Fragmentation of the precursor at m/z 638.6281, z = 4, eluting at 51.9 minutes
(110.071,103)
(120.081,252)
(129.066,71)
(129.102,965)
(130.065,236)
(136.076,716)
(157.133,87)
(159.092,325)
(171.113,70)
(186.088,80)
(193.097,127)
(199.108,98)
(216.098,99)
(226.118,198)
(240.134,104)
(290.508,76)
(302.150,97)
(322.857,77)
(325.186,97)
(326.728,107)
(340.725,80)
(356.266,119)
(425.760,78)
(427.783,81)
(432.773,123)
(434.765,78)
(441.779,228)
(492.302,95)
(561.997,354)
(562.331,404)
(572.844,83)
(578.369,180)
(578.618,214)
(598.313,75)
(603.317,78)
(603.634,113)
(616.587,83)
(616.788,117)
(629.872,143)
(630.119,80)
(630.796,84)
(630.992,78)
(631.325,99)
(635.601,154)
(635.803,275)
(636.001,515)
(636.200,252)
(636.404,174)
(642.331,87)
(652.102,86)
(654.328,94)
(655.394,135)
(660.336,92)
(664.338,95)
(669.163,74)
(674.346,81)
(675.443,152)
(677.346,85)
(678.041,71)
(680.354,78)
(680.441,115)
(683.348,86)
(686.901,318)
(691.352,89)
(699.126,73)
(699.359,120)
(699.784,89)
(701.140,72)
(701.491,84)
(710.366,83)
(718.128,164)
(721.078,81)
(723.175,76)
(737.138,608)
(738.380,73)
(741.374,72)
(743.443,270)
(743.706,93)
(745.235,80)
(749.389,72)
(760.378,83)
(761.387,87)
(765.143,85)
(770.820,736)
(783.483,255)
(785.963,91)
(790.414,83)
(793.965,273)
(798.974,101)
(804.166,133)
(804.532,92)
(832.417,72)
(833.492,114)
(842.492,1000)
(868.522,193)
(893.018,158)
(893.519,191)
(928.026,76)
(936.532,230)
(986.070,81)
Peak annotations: 572.844 = y11(2+); 686.901 = y13(2+); 743.443 = y14(2+); 793.965 = y15(2+); 842.492 = y16(2+); 561.997 = y16(3+); 893.018 = y17(2+); 936.532 = y18(2+); 986.070 = y19(2+); 129.102 = b2(2+); 356.266 = b3; 680.441 = b6; 340.725 = b6(2+); 868.522 = b8; 434.765 = b8(2+); 833.492 = y16-H2O(2+); 928.026 = y18-NH3(2+); 425.760 = b8-H2O(2+); 325.186 = int(VPQ); 562.331 = y16(3+) 13C; 893.519 = y17(2+) 13C
ID: KKVPQVSTPTLVEVSRNLGKVGSK, fairly high, 90%
Modified residues: none
Elemental formula: C112H199N33O34
Monoisotopic mass: 2550.4857 Da
Precursor error: -0.9 ppm
Bonds covered: 10 of 23
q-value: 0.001
Protein: Albumin (ALB, P02768)
Observed mass: 2550.483 Da

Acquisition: The sample comes from Homo sapiens. The sample: material: brain tumor tissue; clinical group: medulloblastoma; extract: HLA class II immunoprecipitation (Tü39 and L243). A protease was not used on the sample before the peptides were measured. Acquisition details: instrument Orbitrap Fusion Lumos, fragmentation HCD.